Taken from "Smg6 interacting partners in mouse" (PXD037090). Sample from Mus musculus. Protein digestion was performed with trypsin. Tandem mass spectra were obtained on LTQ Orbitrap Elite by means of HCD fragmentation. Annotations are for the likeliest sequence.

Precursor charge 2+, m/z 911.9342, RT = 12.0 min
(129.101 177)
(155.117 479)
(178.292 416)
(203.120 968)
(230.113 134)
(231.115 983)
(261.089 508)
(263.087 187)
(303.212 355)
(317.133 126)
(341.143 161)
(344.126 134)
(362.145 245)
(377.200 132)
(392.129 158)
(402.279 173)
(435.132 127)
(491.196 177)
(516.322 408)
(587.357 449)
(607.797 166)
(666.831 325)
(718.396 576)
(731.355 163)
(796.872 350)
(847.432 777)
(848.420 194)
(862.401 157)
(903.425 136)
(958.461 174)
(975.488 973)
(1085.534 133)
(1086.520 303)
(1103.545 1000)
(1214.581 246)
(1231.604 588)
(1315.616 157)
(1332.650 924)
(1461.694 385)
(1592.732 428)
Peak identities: 129.101 = y1-H2O; 203.120 = a2; 230.113 = internal-TQ; 231.115 = b2; 261.089 = internal-ME; 263.087 = internal-MM; 303.212 = y2; 392.129 = internal-MME; 402.279 = y3; 491.196 = b4; 516.322 = y4; 587.357 = y5; 607.797 = y10-NH3 2+; 666.831 = y11 2+; 718.396 = y6; 731.355 = y12 2+; 796.872 = y13 2+; 847.432 = y7; 862.401 = y14 2+; 903.425 = precursor-NH3 2+; 958.461 = y8-NH3; 975.488 = y8; 1085.534 = y9-H2O; 1086.520 = y9-NH3; 1103.545 = y9; 1214.581 = y10-NH3; 1231.604 = y10; 1315.616 = y11-NH3; 1332.650 = y11; 1461.694 = y12; 1592.732 = y13
Proposed sequence: VMMETQQQEMANVRK 99%
Mods: none
Elemental formula: C73H127N23O25S3
Calculated monoisotopic mass: 1821.8536 Da
Explained intensity: 86%
From protein: Synaptonemal complex protein 3 (Sycp3, P70281)
Residues: 233-247
Taxon: Mus musculus
Stretches of unproven order: R14-K15